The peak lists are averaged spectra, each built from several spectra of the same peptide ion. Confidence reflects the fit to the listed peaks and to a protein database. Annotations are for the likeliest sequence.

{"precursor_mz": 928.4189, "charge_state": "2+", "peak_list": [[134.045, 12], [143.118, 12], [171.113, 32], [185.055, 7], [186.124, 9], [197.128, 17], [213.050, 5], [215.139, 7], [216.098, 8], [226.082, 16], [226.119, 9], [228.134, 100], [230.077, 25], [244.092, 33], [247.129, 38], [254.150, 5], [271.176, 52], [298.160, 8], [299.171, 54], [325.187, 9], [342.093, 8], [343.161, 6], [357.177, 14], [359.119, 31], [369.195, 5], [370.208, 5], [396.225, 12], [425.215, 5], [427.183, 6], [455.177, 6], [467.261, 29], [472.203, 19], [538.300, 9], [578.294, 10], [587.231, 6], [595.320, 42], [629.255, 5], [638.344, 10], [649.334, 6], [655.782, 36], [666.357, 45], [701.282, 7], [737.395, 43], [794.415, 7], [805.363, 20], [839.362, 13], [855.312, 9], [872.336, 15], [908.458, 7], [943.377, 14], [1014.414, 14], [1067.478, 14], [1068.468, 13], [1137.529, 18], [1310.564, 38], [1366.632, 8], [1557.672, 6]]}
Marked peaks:
134.05 y1
247.13 y2
1557.67 y15
171.11 b2
228.13 b3
299.17 b4
396.23 b5
467.26 b6
595.32 b7
666.36 b8
737.40 b9
794.42 b10
908.46 b11
1366.63 b15
472.20 y4-18
587.23 y5-18
578.29 b7-17
649.33 b8-17
143.12 a2
271.18 a4
216.10 int NE-28
226.08 int NE-18
226.12 int GAP
230.08 int NN[Deamidated]
244.09 int NE
343.16 int LDN
357.18 int NEL
359.12 int DNE
Peptide call: VAGAPAQAAGNN[Deamidated]DLDNELD (confidence 0.60); else VAGAPAQAAGNNDLDN[Deamidated]ELD (confidence 0.30); else VAGAPAQAAGN[Deamidated]NDLDNELD (confidence 0.10)
Protein: PTS system mannose-specific EIIC component (manY, P69801); Location: 248-266; Organism: Escherichia coli

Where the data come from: The sample comes from Escherichia coli. Fragmentation = HCD.